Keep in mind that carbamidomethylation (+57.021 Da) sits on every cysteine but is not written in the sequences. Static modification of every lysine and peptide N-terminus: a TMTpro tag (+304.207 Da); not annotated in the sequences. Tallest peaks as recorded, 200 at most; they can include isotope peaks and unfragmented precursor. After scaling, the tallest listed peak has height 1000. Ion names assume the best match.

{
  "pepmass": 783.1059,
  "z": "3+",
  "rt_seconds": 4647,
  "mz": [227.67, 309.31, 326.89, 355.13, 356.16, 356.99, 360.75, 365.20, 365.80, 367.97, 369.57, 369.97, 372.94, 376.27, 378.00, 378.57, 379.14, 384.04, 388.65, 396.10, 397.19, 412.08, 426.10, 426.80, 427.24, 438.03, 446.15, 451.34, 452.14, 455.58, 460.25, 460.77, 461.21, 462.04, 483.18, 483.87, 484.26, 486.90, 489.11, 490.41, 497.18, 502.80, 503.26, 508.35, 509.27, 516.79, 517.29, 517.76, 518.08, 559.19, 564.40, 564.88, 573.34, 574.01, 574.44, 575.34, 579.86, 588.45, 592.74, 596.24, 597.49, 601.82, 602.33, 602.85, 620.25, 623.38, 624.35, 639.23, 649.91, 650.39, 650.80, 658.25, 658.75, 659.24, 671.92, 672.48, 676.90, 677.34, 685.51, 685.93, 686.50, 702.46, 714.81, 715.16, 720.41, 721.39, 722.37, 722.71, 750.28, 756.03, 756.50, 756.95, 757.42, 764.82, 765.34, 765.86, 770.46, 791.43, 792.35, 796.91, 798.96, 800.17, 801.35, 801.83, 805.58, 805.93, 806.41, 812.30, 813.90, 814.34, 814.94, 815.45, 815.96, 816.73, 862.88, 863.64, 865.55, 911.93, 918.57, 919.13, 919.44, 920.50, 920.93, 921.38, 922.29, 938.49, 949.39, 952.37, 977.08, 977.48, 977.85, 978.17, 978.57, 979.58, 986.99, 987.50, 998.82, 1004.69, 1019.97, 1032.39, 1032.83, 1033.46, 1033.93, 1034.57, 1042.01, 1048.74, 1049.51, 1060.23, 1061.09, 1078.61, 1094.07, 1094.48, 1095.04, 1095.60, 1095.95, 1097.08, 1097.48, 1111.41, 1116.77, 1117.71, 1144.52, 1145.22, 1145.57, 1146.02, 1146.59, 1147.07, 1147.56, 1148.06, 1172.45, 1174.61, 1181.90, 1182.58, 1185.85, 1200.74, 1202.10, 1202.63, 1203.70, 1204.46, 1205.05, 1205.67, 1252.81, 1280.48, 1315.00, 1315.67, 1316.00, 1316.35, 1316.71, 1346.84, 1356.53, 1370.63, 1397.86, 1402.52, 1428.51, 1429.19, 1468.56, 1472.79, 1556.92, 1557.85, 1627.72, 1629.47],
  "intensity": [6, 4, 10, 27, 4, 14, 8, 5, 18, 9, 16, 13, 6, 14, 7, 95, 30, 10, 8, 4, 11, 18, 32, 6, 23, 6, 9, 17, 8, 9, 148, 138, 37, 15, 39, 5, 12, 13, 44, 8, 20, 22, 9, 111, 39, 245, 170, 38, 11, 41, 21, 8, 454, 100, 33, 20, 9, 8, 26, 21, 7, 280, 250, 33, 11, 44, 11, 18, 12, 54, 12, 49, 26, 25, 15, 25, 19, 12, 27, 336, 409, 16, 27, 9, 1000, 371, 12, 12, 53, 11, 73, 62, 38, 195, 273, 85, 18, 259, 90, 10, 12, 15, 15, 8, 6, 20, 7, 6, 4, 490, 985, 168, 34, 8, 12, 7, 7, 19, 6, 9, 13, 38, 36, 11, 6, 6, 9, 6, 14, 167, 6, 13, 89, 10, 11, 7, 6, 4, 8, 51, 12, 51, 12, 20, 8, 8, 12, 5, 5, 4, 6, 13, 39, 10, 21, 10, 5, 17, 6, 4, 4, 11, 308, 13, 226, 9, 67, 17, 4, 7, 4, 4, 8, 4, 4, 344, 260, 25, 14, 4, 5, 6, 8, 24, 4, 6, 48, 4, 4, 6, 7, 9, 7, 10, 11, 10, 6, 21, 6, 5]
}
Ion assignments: y2 +GK at 508.35, y3 +D at 623.38, y4 +P at 720.41, y5 +A at 791.43, y6 +W at 977.48, y8 +PA at 1145.57, y10 +LG at 1315.67, y11^2 +L at 714.81, b5 at 756.50, b5^2 at 378.57, b6^2 +Y at 460.25, b7 +L at 1032.39, b7^2 at 516.79, b10^2 +LGP at 650.39, b11^2 +A at 685.93, b13^2 +WA at 814.94, b15^2 +PD at 920.50, y8^2 or b8^2 at 573.34, y9^2 or b9^2 at 601.82, y9 or b9 at 1202.63, y2+i at 509.27, y3+i at 624.35, y4+i at 721.39, y5+i at 792.35
Sequence: AAATHYLLGPAWAPDGK (near certain)
Molecular formula: C97[13C]14H169N23[15N]4O28
Calculated monoisotopic mass: 2346.2981 Da
Precursor error: -1.0 ppm
Matched intensity: 52%
Backbone bonds with an ion: 10 of 16
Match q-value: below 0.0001
Protein match: TolB protein (KY5_0227c, A0A291Q171)
Neutral mass: 2346.296 Da
Residues the ladder does not order: A1-H5, L8-G9, G16-K17

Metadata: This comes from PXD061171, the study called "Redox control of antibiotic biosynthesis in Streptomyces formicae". The sample was prepared from Streptomyces formicae. The sample: material: whole-cell biomass; medium: SFM agar; time: 5 days growth. The proteins underwent trypsin digestion. Run on Orbitrap Eclipse, fragmented with CID. Expect fragment mass errors of up to 0.5 m/z.